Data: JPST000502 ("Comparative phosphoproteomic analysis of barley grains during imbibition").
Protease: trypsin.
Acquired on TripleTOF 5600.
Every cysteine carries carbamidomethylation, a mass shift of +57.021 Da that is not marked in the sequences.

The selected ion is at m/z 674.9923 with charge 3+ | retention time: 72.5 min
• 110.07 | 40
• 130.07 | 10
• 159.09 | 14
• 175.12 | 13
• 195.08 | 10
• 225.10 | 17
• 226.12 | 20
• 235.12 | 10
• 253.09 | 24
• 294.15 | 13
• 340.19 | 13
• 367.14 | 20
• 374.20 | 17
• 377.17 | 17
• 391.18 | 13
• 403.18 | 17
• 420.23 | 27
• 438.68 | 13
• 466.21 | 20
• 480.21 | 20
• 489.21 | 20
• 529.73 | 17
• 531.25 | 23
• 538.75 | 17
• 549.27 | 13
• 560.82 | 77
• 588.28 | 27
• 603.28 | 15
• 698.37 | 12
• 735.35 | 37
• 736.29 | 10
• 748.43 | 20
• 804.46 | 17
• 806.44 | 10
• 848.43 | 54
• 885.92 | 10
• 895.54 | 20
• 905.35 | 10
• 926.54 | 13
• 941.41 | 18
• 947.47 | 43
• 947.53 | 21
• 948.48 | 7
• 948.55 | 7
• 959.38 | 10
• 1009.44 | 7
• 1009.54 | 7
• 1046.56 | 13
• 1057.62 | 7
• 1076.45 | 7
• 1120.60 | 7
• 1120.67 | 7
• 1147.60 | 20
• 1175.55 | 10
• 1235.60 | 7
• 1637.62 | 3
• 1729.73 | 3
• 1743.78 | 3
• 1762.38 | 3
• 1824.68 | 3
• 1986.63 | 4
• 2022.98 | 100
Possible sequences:
1) DHGGVHDGTTVVLWEW[+15.9949]AK (confidence 35%)
Ion assignments: {"immonium H": 110.07, "immonium W": 159.09, "a(2)": 225.10, "b(2)": 253.09, "y(3)": 420.23, "b(9)++": 438.68, "b(5)": 466.21, "b(10)-H2O++": 480.21, "b(10)++": 489.21, "b(11)-H2O++": 529.73, "y(4)-H2O": 531.25, "y(4)": 549.27, "b(12)++": 588.28, "y(5)": 735.35, "y(6)": 848.43, "b(10)-H2O": 959.38, "y(8)": 1046.56, "y(9)": 1147.60, "b(12)": 1175.55}